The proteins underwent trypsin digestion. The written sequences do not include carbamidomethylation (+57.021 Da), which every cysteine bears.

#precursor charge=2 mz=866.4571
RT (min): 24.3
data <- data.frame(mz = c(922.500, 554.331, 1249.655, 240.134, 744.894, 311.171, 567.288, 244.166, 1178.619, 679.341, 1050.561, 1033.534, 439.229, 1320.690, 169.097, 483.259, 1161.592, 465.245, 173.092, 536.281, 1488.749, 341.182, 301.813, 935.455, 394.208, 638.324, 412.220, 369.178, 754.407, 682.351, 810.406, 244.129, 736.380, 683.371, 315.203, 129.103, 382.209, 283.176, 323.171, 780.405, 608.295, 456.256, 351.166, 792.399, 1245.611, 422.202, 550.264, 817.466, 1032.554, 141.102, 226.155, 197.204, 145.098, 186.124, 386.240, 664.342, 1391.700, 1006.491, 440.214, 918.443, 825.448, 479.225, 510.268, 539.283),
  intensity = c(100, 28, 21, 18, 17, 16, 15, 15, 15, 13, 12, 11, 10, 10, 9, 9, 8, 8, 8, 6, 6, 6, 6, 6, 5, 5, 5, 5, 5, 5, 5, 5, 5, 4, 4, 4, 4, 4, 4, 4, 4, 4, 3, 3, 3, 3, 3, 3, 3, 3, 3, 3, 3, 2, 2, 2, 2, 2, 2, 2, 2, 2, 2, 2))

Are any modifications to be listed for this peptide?
None.

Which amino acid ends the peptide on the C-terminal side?
Lysine, i.e. K.

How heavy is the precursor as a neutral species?
1730.900 Da = 2 × (m/z − 1.00728).

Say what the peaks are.
mz,ion
129.103,y1-H2O
141.102,int(AP-CO)
145.098,a2
169.097,int(AP)
173.092,b2
226.155,y2-H2O
240.134,int(AAP)
244.129,b3
244.166,y2
311.171,int(AAPA)
315.203,y3
323.171,b4-H2O
341.182,b4
369.178,int(PAAE)
386.240,y4
394.208,b5-H2O
412.220,b5
439.229,int(PAAAQ)
465.245,b6-H2O
483.259,b6
536.281,b7-H2O
554.331,y6
567.288,int(PAAAQQ)
664.342,b8-H2O
682.351,b8
683.371,y7
736.380,y16-NH3++
744.894,y16++
754.407,y8
780.405,y17++
792.399,b9-H2O
810.406,b9
825.448,y9
922.500,y10
1032.554,y11-H2O
1033.534,y11-NH3
1050.561,y11
1161.592,y12-NH3
1178.619,y12
1249.655,y13
1320.690,y14
1488.749,b17

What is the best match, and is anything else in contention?
TAAPAAAQQPAAEPAAAPK [confident]

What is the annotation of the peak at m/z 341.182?
m/z 341.182 corresponds to b4, i.e. the first 4 residues (TAAP), charge 1+.

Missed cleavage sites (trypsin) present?
No, none.

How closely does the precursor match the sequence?
The calculated m/z equals 866.4549; accordingly, the error equals +2.6 ppm.